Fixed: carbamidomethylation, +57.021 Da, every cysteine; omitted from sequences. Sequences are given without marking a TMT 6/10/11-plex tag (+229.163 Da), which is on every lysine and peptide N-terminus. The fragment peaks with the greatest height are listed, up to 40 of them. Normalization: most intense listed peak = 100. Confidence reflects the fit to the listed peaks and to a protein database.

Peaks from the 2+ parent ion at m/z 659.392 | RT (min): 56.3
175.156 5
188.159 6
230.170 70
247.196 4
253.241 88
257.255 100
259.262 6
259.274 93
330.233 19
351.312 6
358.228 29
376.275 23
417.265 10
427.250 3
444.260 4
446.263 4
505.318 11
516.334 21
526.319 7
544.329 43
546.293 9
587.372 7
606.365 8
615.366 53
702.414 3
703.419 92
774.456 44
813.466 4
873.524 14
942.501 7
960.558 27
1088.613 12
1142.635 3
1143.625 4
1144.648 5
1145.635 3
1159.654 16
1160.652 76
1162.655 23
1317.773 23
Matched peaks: 376.275 y1 +K; 505.318 y2 +E; 606.365 y3 +T; 703.419 y4 +P; 774.456 y5 +A; 873.524 y6 +V; 960.558 y7 +S; 358.228 b1 +Q; 544.329 b3 +SV; 615.366 b4 +A; 813.466 b6 +PT; 942.501 b7 +E; 427.250 b2-H2O; 526.319 b3-H2O; 330.233 a1; 417.265 a2; 516.334 a3; 587.372 a4; 1317.773 precursor; 230.170 tag ion
Best candidate: QSVAPTEK [confident, 99%]
Modifications: only the fixed ones
Share of listed intensity explained: 52%
Observed mass: 1316.769 Da
Residues whose order the peaks leave open: none

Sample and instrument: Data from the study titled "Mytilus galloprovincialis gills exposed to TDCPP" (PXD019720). The sample under study is from Mytilus galloprovincialis. Sample conditions: run type: fraction series; material: gills; mixed conditions: control, solvent control (acetone) and TDCPP 10 µg/L at 7 and 28 days; extract: high pH reversed-phase peptide fraction; fraction: fraction 4. Digestion protease: trypsin. The mass spectrometer used for acquisition was LTQ Orbitrap Elite.